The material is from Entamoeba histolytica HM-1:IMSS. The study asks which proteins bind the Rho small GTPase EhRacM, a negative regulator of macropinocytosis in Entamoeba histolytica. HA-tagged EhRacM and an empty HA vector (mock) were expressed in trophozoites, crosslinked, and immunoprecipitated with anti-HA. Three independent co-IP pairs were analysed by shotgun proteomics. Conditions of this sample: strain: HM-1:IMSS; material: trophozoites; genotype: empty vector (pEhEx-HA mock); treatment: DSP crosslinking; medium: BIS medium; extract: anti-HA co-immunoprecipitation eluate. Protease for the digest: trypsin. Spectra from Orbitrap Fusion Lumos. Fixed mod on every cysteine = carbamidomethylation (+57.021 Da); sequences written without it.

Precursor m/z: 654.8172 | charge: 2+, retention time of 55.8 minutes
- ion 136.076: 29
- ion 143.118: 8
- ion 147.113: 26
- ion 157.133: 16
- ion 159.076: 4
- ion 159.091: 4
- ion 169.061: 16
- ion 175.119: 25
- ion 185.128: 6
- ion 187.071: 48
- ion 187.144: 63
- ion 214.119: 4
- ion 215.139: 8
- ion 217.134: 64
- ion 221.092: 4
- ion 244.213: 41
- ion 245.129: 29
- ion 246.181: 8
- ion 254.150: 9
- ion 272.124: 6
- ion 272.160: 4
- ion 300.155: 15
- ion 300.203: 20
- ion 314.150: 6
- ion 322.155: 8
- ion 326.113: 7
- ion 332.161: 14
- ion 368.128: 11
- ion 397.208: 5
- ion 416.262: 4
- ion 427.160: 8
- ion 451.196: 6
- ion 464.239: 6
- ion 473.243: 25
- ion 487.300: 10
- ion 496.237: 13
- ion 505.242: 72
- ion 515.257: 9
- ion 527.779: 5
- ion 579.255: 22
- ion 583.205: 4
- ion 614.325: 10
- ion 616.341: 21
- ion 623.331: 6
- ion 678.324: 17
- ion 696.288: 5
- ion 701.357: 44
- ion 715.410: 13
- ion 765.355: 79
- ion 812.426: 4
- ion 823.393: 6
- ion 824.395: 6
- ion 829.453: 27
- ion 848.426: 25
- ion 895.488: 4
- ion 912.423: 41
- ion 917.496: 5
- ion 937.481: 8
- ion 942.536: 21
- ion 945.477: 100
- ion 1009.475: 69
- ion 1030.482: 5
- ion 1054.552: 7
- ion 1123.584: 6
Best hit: EGIPFSVQEM(+15.99)R, probability 0.99
Elemental formula: C56H89N15O19S
Theoretical neutral mass: 1307.6180 Da
From protein: Calcium-regulated actin-bundling protein C-terminal domain-containing protein (EHI_189930, C4M711)
Residues: 66-76
Taxon: Entamoeba histolytica
Precursor neutral mass: 1307.620 Da
Order taken from the database: E1-G2
Assignments: 945.477 = y8-CH4SO; 765.355 = y6; 505.242 = y8²⁺; 1009.475 = y8; 187.071 = b2; 701.357 = y6-CH4SO; 912.423 = y7; 473.243 = y8-CH4SO²⁺; 175.119 = y1; 848.426 = y7-CH4SO; 579.255 = y4; 678.324 = y5; 169.061 = b2-H2O; 300.155 = b3; 332.161 = internal PFS; 496.237 = y8-H2O²⁺; 614.325 = y5-CH4SO; 515.257 = y4-CH4SO; 322.155 = y2; 451.196 = y3; 314.150 = internal PFS-H2O; 397.208 = b4; 159.076 = a2; 272.160 = a3
Likely also present: YGM(+15.99)LNVEAGIAR [z=2] - 221.092 = b2; 368.128 = b3; 416.262 = y4; 487.300 = y5; 616.341 = y6; 715.410 = y7; 829.453 = y8; 942.536 = y9